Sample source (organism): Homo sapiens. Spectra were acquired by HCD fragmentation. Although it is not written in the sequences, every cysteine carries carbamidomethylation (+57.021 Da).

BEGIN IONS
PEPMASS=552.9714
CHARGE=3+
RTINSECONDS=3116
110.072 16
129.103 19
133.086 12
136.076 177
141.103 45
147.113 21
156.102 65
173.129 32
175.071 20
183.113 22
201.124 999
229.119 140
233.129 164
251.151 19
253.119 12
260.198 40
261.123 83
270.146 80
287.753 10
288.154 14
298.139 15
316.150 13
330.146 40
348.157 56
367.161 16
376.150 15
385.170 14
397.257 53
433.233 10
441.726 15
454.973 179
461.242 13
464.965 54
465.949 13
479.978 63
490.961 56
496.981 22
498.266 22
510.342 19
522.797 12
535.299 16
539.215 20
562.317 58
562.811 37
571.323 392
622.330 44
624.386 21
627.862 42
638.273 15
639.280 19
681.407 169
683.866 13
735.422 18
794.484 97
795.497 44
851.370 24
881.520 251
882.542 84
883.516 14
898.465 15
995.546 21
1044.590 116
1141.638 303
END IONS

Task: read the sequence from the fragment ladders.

The precursor, m/z 552.9714 with charge state 3+, has neutral mass 1655.892 Da.

The y ions, taken from the C-terminus, build up from water plus a proton (19.018):
y1 147.113: +128.095 = K
y2 260.198: +113.085 = L/I
y3 397.257: +137.059 = H
y4 510.342: +113.085 = L/I
y5 624.386: +114.044 = N
y6 681.407: +57.021 = G
y7 794.484: +113.077 = L/I
y8 881.520: +87.036 = S
y9 1044.590: +163.070 = Y
y10 1141.638: +97.048 = P
Beyond the last y ion, up to the whole peptide (MH+): 515.26 = a gap (residues unknown)

The b ions, taken from the N-terminus, build up from a proton (1.007):
b2 229.119: +228.112 = a gap, perhaps D + L/I, or E + V, or M + P
b3 316.150: +87.031 = S

Joining the ladders at b 316.150 and y 1141.638: 200.12 = a gap, perhaps L/I + S, or T + V

Reading, N- to C-terminus: {228.112}S{200.12}PYSLGNLHLK (unresolved stretches are given as masses). L stands for leucine or isoleucine, which have the same mass.

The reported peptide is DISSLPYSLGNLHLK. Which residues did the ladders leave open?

- DI: calculated 228.111, observed 228.112
- SL: calculated 200.116, observed 200.12
Calculated mass 1655.888 Da; observed 1655.892 Da.

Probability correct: 0.99
Marked peaks: 110.072 imm(H), 129.103 y1-H2O, 136.076 imm(Y), 147.113 y1, 175.071 internal SS, 201.124 a2, 229.119 b2, 233.129 internal PY-CO, 251.151 internal LH, 260.198 y2, 261.123 internal PY, 288.154 a3, 298.139 b3-H2O, 316.150 b3, 330.146 internal PYS-H2O, 348.157 internal PYS, 385.170 b4-H2O, 397.257 y3, 461.242 internal SLPY, 510.342 y4, 522.797 y9 2+, 562.317 y10-H2O 2+, 562.811 y10-NH3 2+, 571.323 y10 2+, 624.386 y5, 627.862 y11 2+, 681.407 y6, 794.484 y7, 881.520 y8, 1044.590 y9, 1141.638 y10